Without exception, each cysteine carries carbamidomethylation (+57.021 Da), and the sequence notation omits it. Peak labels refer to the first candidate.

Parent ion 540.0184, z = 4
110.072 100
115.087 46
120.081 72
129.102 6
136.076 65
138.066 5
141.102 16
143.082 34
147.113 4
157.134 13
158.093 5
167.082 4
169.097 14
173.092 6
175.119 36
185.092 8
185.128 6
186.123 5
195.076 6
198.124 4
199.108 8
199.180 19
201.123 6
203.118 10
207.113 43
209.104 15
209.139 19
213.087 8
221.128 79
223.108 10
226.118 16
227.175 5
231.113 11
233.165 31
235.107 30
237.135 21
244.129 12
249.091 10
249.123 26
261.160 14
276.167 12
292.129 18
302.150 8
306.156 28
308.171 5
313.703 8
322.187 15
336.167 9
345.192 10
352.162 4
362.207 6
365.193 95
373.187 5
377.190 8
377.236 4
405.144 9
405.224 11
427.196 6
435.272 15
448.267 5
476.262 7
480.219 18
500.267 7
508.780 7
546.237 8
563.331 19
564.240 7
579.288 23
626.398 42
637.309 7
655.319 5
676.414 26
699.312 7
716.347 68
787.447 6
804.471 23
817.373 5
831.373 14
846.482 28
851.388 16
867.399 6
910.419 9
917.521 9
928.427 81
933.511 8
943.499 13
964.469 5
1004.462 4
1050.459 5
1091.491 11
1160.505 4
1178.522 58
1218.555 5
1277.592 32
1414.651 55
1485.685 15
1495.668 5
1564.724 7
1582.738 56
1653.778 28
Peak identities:
175.12	y1 +R
365.19	y2 +W(+3.99)
480.22	y3 +D
579.29	y4 +V
716.35	y5 +H
831.37	y6 +D
928.43	y7 +P
1091.49	y8 +Y
1178.52	y9 +S
1277.59	y10 +V
1414.65	y11 +H
1485.69	y12 +A
1582.74	y13 +P
1653.78	y14 +A
143.08	b2 +AA
244.13	b3 +T
158.09	y1-NH3
910.42	y7-H2O
1160.51	y9-H2O
1564.72	y13-H2O
226.12	b3-H2O
373.19	b4-H2O
115.09	a2
141.10	AP-CO internal
157.13	IA-CO internal
169.10	AP internal
173.09	AT internal
185.09	PD-CO internal
185.13	IA internal
209.10	AH internal
209.14	HV-CO internal
213.09	PD internal
221.13	TF-CO internal
231.11	TF-H2O internal
233.17	FI-CO internal
237.14	HV internal
249.12	TF internal
261.16	FI internal
306.16	PAH internal
308.17	AHV internal
352.16	DHV internal
362.21	TFI internal
405.22	PAHV internal
564.24	PDHVD internal
655.32	PAHVSY internal
110.07	Imm-H
120.08	Imm-F
136.08	Imm-Y
Ranked matches: {"AATFIAPAHVSYPDHVDW(+3.99)R": "probable, 90%"}
Elemental formula: C99H141N27O28; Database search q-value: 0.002

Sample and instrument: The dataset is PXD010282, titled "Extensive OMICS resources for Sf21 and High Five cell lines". Species listed for the study: Spodoptera frugiperda and Trichoplusia ni. Conditions of this sample: strain: Sf21; material: cells; extract: tryptic peptides, high pH reversed-phase prefractionated; method: MaxQuant Andromeda peak list, HCD FTMS. Enzyme: trypsin. The software merged each recognised isotope cluster into one peak at charge 1.